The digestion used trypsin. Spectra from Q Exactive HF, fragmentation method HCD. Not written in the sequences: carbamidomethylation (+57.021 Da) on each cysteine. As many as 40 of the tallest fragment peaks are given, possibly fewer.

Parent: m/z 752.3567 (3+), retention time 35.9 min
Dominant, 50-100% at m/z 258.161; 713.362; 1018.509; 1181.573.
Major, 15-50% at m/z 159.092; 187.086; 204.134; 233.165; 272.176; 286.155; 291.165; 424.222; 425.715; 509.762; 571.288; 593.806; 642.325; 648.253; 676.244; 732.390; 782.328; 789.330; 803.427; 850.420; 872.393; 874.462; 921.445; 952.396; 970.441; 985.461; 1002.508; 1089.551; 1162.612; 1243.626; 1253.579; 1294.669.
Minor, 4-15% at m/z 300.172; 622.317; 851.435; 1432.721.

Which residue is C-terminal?
K, that is, lysine.

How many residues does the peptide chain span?
Number of residues: 19.

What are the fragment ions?
424.222,y4
571.288,y5
642.325,y6
713.362,y7
850.420,y8
425.715,y8++
1018.509,y10
509.762,y10++
1181.573,y11
1294.669,y12
985.461,y17++
286.155,b2
258.161,a2
159.092,W immonium

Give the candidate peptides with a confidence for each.
VWTNCYHLYPAHAAFGGYK
Match confidence: 99%

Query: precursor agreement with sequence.
+2.9 ppm, based on a calculated m/z of 752.3546.

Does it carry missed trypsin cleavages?
Missed cleavages: none.

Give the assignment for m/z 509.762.
That peak, m/z 509.762, is y10++: the last 10 residues (PAHAAFGGYK), charge 2+.